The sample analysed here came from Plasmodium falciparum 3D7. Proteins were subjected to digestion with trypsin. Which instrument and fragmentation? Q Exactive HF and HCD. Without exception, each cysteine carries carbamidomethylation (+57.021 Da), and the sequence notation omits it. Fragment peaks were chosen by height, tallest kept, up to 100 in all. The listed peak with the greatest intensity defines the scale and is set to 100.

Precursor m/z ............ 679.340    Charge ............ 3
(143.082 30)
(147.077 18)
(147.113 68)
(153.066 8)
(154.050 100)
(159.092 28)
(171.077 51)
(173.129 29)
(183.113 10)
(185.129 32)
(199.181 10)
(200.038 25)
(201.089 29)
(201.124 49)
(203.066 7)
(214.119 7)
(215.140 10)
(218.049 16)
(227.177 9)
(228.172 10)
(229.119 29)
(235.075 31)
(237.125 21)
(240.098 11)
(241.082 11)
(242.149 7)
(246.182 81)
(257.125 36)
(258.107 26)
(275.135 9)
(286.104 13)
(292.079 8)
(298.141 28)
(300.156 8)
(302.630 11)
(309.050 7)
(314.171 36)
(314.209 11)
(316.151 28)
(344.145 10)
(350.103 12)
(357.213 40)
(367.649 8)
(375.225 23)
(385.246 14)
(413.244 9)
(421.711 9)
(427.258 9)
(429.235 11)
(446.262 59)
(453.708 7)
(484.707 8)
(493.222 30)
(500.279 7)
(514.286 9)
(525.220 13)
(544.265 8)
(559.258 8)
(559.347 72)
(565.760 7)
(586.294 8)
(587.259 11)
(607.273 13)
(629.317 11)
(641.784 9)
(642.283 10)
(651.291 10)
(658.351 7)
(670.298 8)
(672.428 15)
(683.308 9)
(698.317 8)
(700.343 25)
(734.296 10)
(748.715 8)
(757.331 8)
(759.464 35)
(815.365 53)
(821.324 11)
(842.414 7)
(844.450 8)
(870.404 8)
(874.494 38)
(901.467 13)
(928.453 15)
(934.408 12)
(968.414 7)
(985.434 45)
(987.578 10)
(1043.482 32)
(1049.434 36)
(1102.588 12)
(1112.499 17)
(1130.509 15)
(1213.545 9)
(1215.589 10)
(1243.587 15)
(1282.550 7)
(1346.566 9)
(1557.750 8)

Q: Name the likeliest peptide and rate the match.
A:
1. SM[Oxidation]DNSRNLDLDSIIAEVK [99%]

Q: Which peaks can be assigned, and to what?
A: 147.113 -> y1+, 246.182 -> y2+, 375.225 -> y3+, 446.262 -> y4+, 559.347 -> y5+, 672.428 -> y6+, 759.464 -> y7+, 874.494 -> y8+, 987.578 -> y9+, 901.467 -> y16++, 235.075 -> b2+, 350.103 -> b3+, 821.324 -> b7+, 934.408 -> b8+, 1049.434 -> b9+, 525.220 -> b9++, 228.172 -> y2-H2O+, 357.213 -> y3-H2O+, 429.235 -> y4-NH3+, 171.077 -> b2-CH4SO+, 286.104 -> b3-CH4SO+, 870.404 -> b8-CH4SO+, 985.434 -> b9-CH4SO+, 1213.545 -> b11-CH4SO+, 1346.566 -> b12-H2O+, 298.141 -> int. LDS-H2O, 300.156 -> int. AEV, 314.171 -> int. IAE, 314.209 -> int. SII, 316.151 -> int. LDS, 344.145 -> int. DLD, 385.246 -> int. SIIA, 413.244 -> int. IAEV, 427.258 -> int. IIAE

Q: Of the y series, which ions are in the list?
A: y1, y2, y3, y4, y5, y6, y7, y8, y9 and y16.

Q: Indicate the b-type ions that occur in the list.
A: b2, b3, b7, b8 and b9.

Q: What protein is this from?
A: Keratin, type II cytoskeletal 2 epidermal (KRT2, P35908, Homo sapiens), residues 336 to 353.